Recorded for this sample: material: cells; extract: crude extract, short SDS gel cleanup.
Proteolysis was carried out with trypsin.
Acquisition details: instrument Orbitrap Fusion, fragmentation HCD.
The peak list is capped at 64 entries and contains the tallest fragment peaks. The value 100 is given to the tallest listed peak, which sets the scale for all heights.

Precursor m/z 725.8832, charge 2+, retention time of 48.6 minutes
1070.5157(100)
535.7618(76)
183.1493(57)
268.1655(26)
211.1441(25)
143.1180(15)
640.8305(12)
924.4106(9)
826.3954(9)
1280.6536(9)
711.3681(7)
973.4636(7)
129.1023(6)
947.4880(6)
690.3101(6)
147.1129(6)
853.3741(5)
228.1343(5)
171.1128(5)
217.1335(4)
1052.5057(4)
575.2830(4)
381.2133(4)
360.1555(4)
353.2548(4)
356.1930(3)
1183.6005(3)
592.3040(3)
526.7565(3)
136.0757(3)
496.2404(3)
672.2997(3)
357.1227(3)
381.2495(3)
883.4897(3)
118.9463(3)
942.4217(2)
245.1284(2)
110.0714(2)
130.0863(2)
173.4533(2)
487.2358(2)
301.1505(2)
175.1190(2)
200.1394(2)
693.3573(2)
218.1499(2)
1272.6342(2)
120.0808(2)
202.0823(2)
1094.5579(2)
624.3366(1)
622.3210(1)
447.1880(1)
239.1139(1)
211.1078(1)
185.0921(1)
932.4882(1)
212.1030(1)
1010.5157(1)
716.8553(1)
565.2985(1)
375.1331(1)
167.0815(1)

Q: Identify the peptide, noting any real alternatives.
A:
1. GIPIPFDSKDYAK - 0.99

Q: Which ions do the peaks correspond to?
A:
m/z 120.0808: Imm-F
m/z 129.1023: y(1)-H2O
m/z 130.0863: y(1)-NH3
m/z 136.0757: Imm-Y
m/z 143.1180: a(2)
m/z 147.1129: y(1)
m/z 171.1128: b(2)
m/z 183.1493: internal IP-CO
m/z 200.1394: y(2)-H2O
m/z 211.1441: internal IP
m/z 217.1335: internal PF-CO
m/z 218.1499: y(2)
m/z 245.1284: internal PF
m/z 268.1655: b(3)
m/z 353.2548: a(4)
m/z 360.1555: internal PFD
m/z 381.2133: y(3)
m/z 381.2495: b(4)
m/z 447.1880: internal PFDS
m/z 487.2358: y(8)++
m/z 496.2404: y(4)
m/z 526.7565: y(9)-H2O++
m/z 535.7618: y(9)++
m/z 575.2830: internal PFDSK
m/z 592.3040: y(10)++
m/z 624.3366: y(5)
m/z 640.8305: y(11)++
m/z 690.3101: internal PFDSKD
m/z 693.3573: y(6)-H2O
m/z 711.3681: y(6)
m/z 826.3954: y(7)
m/z 973.4636: y(8)
m/z 1052.5057: y(9)-H2O
m/z 1070.5157: y(9)
m/z 1183.6005: y(10)
m/z 1280.6536: y(11)

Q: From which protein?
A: Uncharacterized protein (SMUL_1234, A0AA86DZI2, Sulfurospirillum multivorans), residues 33 to 45.